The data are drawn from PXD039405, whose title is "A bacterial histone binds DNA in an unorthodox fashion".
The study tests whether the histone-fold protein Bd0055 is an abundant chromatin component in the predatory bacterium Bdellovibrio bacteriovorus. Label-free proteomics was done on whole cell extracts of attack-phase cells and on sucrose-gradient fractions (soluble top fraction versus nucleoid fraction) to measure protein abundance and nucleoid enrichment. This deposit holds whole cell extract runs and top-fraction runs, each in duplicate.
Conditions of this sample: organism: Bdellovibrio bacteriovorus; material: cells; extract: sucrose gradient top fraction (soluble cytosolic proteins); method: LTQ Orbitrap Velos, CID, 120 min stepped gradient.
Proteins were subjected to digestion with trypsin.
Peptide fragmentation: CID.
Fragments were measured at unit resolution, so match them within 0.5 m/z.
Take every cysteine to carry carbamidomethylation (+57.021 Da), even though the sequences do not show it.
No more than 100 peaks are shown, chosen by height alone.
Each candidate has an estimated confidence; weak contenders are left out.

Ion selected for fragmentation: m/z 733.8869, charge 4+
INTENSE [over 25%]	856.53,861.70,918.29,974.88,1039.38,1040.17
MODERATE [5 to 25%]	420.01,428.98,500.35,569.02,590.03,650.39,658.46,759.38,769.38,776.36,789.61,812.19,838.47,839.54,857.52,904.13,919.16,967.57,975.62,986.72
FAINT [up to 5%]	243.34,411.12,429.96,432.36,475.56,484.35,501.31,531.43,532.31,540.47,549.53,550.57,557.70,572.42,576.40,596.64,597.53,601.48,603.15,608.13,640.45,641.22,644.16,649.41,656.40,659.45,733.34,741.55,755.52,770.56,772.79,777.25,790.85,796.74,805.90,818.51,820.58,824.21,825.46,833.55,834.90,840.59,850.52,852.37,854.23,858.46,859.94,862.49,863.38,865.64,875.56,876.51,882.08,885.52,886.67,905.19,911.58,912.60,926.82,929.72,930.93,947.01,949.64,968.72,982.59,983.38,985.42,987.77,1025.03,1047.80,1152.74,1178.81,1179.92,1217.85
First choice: GEGILQHDDRPFVISGILEPTGTPLDR
Probability: 0.99
Modified residues: none; Elemental formula: C129H206N36O42; Precursor error: +3.2 ppm; Bonds covered: 9 of 26; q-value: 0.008; Source protein: ABC-type antimicrobial peptide transporter, permease component (Bd1112, Q6MNW8); Residues: 173-199; Observed mass: 2931.518 Da
Assignments: [(500.35, "y(4)"), (601.48, "y(5)"), (658.46, "y(6)"), (759.38, "y(7)"), (856.53, "y(8)"), (428.98, "y(8)^2+"), (985.42, "y(9)"), (789.61, "b(14)^2+"), (861.70, "b(16)^2+"), (918.29, "b(17)^2+"), (974.88, "b(18)^2+"), (650.39, "b(18)^3+"), (1039.38, "b(19)^2+"), (812.19, "b(23)^3+"), (640.45, "y(6)-H2O"), (967.57, "y(9)-H2O"), (975.62, "y(18)-H2O^2+"), (838.47, "y(8)-H2O or b(24)-H2O^3+"), (501.31, "y(4) M+1"), (659.45, "y(6) M+1"), (857.52, "y(8) M+1"), (968.72, "y(9)-H2O M+1")]